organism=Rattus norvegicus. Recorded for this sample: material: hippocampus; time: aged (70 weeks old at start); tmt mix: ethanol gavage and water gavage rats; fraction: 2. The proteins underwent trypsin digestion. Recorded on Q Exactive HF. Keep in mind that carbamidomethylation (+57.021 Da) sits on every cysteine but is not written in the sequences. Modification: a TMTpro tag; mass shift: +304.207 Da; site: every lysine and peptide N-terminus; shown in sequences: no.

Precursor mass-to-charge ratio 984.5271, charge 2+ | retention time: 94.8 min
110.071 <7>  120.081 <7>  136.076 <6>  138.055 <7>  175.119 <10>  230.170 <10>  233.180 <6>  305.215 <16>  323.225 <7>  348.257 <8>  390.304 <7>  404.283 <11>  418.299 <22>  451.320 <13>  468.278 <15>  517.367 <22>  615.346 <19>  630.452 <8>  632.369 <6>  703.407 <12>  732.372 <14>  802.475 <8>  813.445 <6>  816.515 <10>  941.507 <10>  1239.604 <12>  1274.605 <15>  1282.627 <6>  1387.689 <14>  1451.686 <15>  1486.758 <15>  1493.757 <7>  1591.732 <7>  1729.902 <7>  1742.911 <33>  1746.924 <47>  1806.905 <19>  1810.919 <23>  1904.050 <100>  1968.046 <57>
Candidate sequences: {"LVLGELQDELMTM[+15.9949]R": "45%", "LVLGELQDELM[+15.9949]TMR": "40%"}
Taxon: Rattus norvegicus; Neutral mass: 1967.040 Da
Peaks accounted for under the best match: 175.119 (y1) | 305.215 (tag ion) | 390.304 (a1) | 418.299 (b1) | 517.367 (b2) | 630.452 (b3) | 732.372 (y6-CH4SO) | 816.515 (b5) | 1274.605 (y11-CH4SO) | 1387.689 (y12-CH4SO) | 1451.686 (y12) | 1486.758 (y13-CH4SO) | 1968.046 (p)